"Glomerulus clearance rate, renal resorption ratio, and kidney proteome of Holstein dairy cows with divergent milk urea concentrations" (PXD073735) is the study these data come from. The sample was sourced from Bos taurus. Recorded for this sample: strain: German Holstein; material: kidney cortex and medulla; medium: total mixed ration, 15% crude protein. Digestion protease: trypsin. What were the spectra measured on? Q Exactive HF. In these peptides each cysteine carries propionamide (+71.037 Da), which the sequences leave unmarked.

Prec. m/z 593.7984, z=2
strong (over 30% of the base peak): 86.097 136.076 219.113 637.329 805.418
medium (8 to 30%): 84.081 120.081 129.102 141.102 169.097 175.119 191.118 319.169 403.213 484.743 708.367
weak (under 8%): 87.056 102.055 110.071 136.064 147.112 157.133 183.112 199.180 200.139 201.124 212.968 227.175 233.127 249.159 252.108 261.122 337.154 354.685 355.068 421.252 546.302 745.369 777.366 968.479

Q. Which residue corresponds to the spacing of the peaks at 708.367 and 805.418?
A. Gap: 97.051 | Match: proline (P) | Residue mass: 97.053

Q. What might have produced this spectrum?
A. FAYPAPYTTR [firm, 99%]

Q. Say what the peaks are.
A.
- 136.076: imm. Y
- 805.418: y_7+
- 637.329: y_5+
- 219.113: b_2+
- 120.081: imm. F
- 191.118: a_2+
- 319.169: y_5++
- 708.367: y_6+
- 169.097: PA internal
- 403.213: y_7++
- 141.102: PA-CO internal
- 175.119: y_1+
- 484.743: y_8++
- 968.479: y_8+
- 261.122: YP internal
- 233.127: YP-CO internal
- 354.685: y_6++

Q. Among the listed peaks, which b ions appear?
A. b2.